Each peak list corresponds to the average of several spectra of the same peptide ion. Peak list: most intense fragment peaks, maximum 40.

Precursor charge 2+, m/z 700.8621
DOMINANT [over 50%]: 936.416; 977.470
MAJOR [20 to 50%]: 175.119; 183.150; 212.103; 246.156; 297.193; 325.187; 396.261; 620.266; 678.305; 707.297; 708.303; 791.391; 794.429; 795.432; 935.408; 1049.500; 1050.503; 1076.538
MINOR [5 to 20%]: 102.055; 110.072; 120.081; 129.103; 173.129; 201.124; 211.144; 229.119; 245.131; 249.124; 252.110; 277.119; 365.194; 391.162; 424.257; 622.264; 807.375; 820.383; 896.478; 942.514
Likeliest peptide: GGPIVWISETDAR, probability 99%
PTMs: none; Theoretical neutral mass: 1399.7096 Da; From protein: Respiratory nitrate reductase 2 alpha chain (narZ, P19319); Protein positions: 1113-1125; Order not fixed by the main ion series: G1-P3, S8-D11
Peak labels: Imm-E at 102.055; y1 at 175.119; b3 at 212.103; y2 at 246.156; a4 at 297.193; b4 at 325.187; a5 at 396.261; b5 at 424.257; y6 at 678.305; y7 at 791.391; y8 at 977.470; y9 at 1076.538

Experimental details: This one is from Escherichia coli. MS/MS fragmentation: HCD.